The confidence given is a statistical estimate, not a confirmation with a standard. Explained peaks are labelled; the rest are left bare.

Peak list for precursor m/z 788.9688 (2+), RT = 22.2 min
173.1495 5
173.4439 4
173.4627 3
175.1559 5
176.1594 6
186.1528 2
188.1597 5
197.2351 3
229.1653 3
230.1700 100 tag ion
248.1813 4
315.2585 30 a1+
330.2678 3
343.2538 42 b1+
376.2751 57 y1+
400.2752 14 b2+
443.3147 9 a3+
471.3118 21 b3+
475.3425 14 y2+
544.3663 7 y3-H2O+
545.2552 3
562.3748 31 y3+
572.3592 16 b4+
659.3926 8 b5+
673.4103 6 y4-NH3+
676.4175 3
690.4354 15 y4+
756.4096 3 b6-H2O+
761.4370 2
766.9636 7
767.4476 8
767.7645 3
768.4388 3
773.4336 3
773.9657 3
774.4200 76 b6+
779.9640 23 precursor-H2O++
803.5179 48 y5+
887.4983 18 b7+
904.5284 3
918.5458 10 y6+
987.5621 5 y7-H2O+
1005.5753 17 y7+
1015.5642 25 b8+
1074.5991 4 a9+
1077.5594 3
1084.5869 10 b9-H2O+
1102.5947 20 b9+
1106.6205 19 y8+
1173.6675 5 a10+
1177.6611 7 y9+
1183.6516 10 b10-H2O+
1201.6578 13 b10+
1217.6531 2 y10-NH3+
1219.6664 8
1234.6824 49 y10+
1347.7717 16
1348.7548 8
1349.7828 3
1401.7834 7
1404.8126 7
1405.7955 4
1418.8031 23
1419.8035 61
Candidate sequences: {"[TMT6plex]-IGATSDLQSVK[TMT6plex]": "99%"}
Formula: C63[13C]8H123N15[15N]2O22; Mass error: -0.5 ppm; Matched intensity: 77%; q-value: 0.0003; Residues the ladder does not order: none

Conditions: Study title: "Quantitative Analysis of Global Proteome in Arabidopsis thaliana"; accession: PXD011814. The origin of the sample is Arabidopsis thaliana. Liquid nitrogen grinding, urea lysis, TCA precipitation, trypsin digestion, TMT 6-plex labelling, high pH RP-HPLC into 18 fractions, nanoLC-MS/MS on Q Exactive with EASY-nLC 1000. Conditions of this sample: material: seedling. The protease here was trypsin. Fragmentation by HCD; spectra measured on Q Exactive.